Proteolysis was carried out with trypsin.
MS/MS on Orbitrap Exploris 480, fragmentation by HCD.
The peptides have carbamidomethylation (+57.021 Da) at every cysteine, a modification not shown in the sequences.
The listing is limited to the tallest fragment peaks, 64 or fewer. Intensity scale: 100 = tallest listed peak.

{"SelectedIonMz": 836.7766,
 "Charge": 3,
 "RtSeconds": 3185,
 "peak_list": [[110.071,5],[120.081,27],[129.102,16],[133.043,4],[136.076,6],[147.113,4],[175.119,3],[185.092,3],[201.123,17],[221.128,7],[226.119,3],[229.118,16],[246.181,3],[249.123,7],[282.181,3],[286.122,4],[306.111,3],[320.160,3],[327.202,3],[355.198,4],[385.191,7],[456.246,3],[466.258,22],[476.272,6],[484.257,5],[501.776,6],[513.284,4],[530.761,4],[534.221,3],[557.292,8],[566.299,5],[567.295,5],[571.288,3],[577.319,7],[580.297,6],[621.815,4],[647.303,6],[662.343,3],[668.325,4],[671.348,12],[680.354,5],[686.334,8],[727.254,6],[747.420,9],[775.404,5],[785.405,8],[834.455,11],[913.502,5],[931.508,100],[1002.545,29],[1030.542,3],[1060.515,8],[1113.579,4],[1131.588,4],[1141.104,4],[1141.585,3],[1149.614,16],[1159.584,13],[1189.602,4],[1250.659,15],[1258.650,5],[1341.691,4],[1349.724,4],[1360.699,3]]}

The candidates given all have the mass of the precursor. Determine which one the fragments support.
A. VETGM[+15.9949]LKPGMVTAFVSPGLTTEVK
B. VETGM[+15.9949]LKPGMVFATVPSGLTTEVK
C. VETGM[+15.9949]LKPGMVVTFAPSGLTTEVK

Answer C: VETGM[+15.9949]LKPGMVVTFAPSGLTTEVK. b and y ions matched: 16 for A, 17 for B and 23 for C.

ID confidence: 99%
Peak annotations: 120.081 is F immonium; 129.102 is y1-H2O+; 147.113 is y1+; 185.092 is int PS; 201.123 is a2+; 221.128 is int TF-CO; 229.118 is b2+; 246.181 is y2+; 249.123 is int TF; 286.122 is int PGM; 306.111 is int TGM[+15.9949]; 320.160 is int TFA; 355.198 is int PSGL; 385.191 is int PGMV; 456.246 is int PSGLT; 466.258 is y9++; 476.272 is y4+; 484.257 is int PGMVV; 501.776 is y10++; 530.761 is b10++; 534.221 is b5+; 557.292 is int PSGLTT; 571.288 is b11-H2O++; 577.319 is y5+; 580.297 is b11++; 647.303 is b6+; 671.348 is b13-H2O++; 680.354 is b13++; 747.420 is y7+; 775.404 is b7+; 834.455 is y8+; 913.502 is y9-H2O+; 931.508 is y9+; 1002.545 is y10+; 1060.515 is b10+; 1131.588 is a11+; 1149.614 is y11+; 1159.584 is b11+; 1250.659 is y12+; 1258.650 is b12+; 1341.691 is b13-H2O+; 1349.724 is y13+